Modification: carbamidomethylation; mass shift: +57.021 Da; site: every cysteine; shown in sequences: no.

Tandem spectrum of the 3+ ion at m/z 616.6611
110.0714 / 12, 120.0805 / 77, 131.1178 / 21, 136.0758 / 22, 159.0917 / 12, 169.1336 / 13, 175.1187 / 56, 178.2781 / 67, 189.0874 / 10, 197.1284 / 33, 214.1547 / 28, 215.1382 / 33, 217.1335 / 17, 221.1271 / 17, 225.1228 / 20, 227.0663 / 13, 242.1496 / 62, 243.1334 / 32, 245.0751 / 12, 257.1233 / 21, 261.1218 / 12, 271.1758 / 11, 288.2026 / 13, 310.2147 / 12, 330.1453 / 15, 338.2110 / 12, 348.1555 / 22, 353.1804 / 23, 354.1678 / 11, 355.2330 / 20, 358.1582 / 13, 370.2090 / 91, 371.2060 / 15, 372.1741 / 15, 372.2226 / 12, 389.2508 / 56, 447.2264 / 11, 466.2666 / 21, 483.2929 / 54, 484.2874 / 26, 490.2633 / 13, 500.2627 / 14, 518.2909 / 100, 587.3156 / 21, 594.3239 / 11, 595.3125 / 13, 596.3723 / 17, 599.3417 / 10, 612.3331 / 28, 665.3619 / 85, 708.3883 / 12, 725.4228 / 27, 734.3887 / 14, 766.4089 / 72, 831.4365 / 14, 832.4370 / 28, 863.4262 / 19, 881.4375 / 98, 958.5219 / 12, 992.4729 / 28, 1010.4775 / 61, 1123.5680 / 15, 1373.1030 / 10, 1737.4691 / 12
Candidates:
1. IQQIIEIEDTFETLR (99%)
PTMs: none; Elemental formula: C82H134N20O28; Calculated monoisotopic mass: 1846.9676 Da; Protein match: Transforming growth factor-beta-induced protein ig-h3 (TGFBI, Q15582); Protein's organism: Homo sapiens; Precursor neutral mass: 1846.961 Da; Residues the ladder does not order: I1-Q2
Peak annotations:
110.0714 / 12 = ?, 120.0805 / 77 = F immonium, 131.1178 / 21 = ?, 136.0758 / 22 = ?, 159.0917 / 12 = ?, 169.1336 / 13 = ?, 175.1187 / 56 = y1, 178.2781 / 67 = ?, 189.0874 / 10 = ?, 197.1284 / 33 = internal TL-H2O, 214.1547 / 28 = a2, 215.1382 / 33 = internal TL, 217.1335 / 17 = ?, 221.1271 / 17 = ?, 225.1228 / 20 = b2-NH3, 227.0663 / 13 = internal ED-H2O, 242.1496 / 62 = b2, 243.1334 / 32 = internal IE, 245.0751 / 12 = internal ED, 257.1233 / 21 = internal QQ, 261.1218 / 12 = ?, 271.1758 / 11 = y2-NH3, 288.2026 / 13 = y2, 310.2147 / 12 = ?, 330.1453 / 15 = ?, 338.2110 / 12 = ?, 348.1555 / 22 = ?, 353.1804 / 23 = b3-NH3, 354.1678 / 11 = internal EIE-H2O, 355.2330 / 20 = internal QII, 358.1582 / 13 = internal IED, 370.2090 / 91 = b3, 371.2060 / 15 = ?, 372.1741 / 15 = internal EIE, 372.2226 / 12 = y3-NH3, 389.2508 / 56 = y3, 447.2264 / 11 = ?, 466.2666 / 21 = b4-NH3, 483.2929 / 54 = b4, 484.2874 / 26 = ?, 490.2633 / 13 = ?, 500.2627 / 14 = ?, 518.2909 / 100 = y4, 587.3156 / 21 = ?, 594.3239 / 11 = ?, 595.3125 / 13 = ?, 596.3723 / 17 = b5, 599.3417 / 10 = ?, 612.3331 / 28 = ?, 665.3619 / 85 = y5, 708.3883 / 12 = b6-NH3, 725.4228 / 27 = b6, 734.3887 / 14 = ?, 766.4089 / 72 = y6, 831.4365 / 14 = ?, 832.4370 / 28 = ?, 863.4262 / 19 = y7-H2O, 881.4375 / 98 = y7, 958.5219 / 12 = ?, 992.4729 / 28 = y8-H2O, 1010.4775 / 61 = y8, 1123.5680 / 15 = y9, 1373.1030 / 10 = ?, 1737.4691 / 12 = ?

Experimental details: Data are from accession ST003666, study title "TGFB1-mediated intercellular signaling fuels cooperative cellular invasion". Species: Homo sapiens. Experimental condition: material: conditioned medium; strain: follower subpopulation. Cleavage enzyme: trypsin. Acquisition details: instrument Thermo Orbitrap Fusion Lumos Tribrid, fragmentation HCD.